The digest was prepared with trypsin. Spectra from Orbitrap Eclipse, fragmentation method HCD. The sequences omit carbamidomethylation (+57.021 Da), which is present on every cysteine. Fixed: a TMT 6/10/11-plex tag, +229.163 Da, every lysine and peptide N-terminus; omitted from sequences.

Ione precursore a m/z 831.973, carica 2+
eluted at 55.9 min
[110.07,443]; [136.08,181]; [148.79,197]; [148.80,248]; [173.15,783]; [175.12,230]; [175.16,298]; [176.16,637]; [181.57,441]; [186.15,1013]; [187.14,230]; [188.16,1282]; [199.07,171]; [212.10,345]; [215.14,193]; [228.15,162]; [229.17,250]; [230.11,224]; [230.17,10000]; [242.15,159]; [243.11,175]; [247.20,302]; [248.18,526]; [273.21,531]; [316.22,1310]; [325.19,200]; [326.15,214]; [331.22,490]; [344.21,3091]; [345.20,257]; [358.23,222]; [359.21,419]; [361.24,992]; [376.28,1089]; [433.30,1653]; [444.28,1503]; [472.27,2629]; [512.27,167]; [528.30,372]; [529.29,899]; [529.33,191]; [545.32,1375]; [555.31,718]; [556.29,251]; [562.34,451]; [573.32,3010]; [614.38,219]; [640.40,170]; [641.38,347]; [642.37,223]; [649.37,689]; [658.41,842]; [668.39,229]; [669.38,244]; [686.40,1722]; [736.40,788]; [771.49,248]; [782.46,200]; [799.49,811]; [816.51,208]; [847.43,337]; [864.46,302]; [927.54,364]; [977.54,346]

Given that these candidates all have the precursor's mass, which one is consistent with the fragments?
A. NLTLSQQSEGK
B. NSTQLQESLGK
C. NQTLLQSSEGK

Choice C (NQTLLQSSEGK). Ion types: b and y; matched: 5 for A, 3 for B and 13 for C.

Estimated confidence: almost certain, 99%
Assigned peaks:
- internal TL-CO, 187.14
- internal QT-H2O, 212.10
- internal TL, 215.14
- internal QT, 230.11
- whole tag, 230.17
- internal LQ, 242.15
- a1, 316.22
- b1, 344.21
- y1, 376.28
- y2, 433.30
- a2, 444.28
- b2, 472.27
- a3, 545.32
- b3-H2O, 555.31
- b3-NH3, 556.29
- y3, 562.34
- b3, 573.32
- y4, 649.37
- a4, 658.41
- b4-H2O, 668.39
- b4-NH3, 669.38
- b4, 686.40
- y5, 736.40
- a5, 771.49
- b5-NH3, 782.46
- b5, 799.49
- y6-NH3, 847.43
- y6, 864.46
- b6, 927.54
- y7, 977.54